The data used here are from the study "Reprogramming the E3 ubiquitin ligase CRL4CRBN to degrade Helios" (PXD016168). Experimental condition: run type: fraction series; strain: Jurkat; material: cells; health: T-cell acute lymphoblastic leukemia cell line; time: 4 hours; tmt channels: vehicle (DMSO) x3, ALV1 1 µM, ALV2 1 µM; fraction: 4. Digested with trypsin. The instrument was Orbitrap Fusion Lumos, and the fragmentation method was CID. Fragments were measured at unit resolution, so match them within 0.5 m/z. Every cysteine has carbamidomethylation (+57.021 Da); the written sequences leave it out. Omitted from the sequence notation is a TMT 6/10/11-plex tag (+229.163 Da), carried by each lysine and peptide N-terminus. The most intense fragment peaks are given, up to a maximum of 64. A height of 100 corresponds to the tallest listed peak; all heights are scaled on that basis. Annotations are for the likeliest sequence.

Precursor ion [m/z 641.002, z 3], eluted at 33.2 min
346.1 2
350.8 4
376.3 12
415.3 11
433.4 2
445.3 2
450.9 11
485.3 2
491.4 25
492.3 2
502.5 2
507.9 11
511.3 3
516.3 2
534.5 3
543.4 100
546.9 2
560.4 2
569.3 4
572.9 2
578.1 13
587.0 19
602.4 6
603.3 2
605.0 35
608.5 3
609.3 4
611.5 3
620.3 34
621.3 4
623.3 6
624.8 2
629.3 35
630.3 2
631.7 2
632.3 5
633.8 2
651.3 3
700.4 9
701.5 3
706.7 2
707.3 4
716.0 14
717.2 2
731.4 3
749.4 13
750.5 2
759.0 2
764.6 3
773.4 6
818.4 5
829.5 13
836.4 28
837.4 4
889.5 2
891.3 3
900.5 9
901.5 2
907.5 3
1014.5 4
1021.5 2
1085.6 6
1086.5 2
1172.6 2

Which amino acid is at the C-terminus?
Lysine [K].

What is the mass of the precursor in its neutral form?
1919.984 Da, the result of (m/z minus 1.00728) times 3.

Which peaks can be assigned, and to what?
376.3 y1 +K; 491.4 y2 +D; 620.3 y3 +E; 749.4 y4 +E; 836.4 y5 +S; 907.5 y6 +A; 1021.5 y7 +N; 511.3 y7²⁺; 516.3 b3 +TAN; 629.3 b4 +L; 700.4 b5 +A; 829.5 b6 +E; 415.3 b6²⁺; 900.5 b7 +A; 450.9 b7²⁺; 1014.5 b8 +N; 507.9 b8²⁺; 1085.6 b9 +A; 543.4 b9²⁺; 1172.6 b10 +S; 587.0 b10²⁺; 651.3 b11²⁺ +E; 716.0 b12²⁺ +E; 773.4 b13²⁺ +D; 731.4 y4-H2O; 818.4 y5-H2O; 578.1 b10-H2O²⁺; 492.3 y2 13C; 621.3 y3 13C; 630.3 b4 13C; 701.5 b5 13C; 750.5 y4 13C; 837.4 y5 13C; 901.5 b7 13C; 1086.5 b9 13C

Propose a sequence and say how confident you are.
TANLAEANASEEDK (0.99)

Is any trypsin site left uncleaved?
Zero missed sites.

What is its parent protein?
E3 ubiquitin-protein ligase RBBP6 (RBBP6, Q7Z6E9), residues 117 to 130.

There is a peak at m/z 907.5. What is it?
The peak at m/z 907.5 comes from y6, that is, the last 6 residues (ASEEDK), charge 1+.

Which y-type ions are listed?
y1, y2, y3, y4, y5, y6 and y7.